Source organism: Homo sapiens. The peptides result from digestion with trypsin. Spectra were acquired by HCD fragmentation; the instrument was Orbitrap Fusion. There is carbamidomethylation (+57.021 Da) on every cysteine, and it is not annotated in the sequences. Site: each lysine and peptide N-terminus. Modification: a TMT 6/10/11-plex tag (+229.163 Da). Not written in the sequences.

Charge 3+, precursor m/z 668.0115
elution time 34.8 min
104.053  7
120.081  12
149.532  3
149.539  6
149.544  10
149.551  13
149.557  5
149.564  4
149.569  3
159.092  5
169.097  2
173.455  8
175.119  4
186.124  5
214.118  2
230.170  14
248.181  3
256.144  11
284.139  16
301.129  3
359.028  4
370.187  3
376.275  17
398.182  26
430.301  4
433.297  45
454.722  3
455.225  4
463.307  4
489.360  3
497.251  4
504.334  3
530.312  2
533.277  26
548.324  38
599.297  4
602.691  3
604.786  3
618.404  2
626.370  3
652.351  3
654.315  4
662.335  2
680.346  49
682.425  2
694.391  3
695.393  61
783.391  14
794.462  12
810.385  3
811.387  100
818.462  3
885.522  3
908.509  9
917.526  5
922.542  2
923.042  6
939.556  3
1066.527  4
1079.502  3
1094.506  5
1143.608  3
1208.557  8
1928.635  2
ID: TSDFMPWNVFDGK (prob. 99%)
Modifications: only the fixed ones
Molecular formula: C87[13C]8H138N18[15N]2O25S
Monoisotopic mass: 2001.0072 Da
Matched intensity: 76%
Backbone bonds with an ion: 9 of 12
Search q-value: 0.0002
Protein match: Constitutive coactivator of peroxisome proliferator-activated receptor gamma (FAM120B, Q96EK7)
Position in protein: 796-808
Species: Homo sapiens
Neutral mass: 2001.013 Da
Stretches of unproven order: T1-D3, P6-W7
Peaks accounted for:
- 104.05: imm(M)
- 120.08: imm(F)
- 159.09: imm(W)
- 186.12: internal-NV-CO
- 214.12: internal-NV
- 230.17: tag ion
- 256.14: internal-PW-CO
- 284.14: internal-PW
- 301.13: internal-WN
- 376.28: y1+
- 398.18: internal-PWN
- 433.30: y2+
- 497.25: internal-PWNV
- 530.31: y3-H2O+
- 533.28: b3+
- 548.32: y3+
- 652.35: a4+
- 662.34: prec-NH3+++
- 680.35: b4+
- 695.39: y4+
- 783.39: a5+
- 794.46: y5+
- 811.39: b5+
- 908.51: y6+
- 1208.56: b8+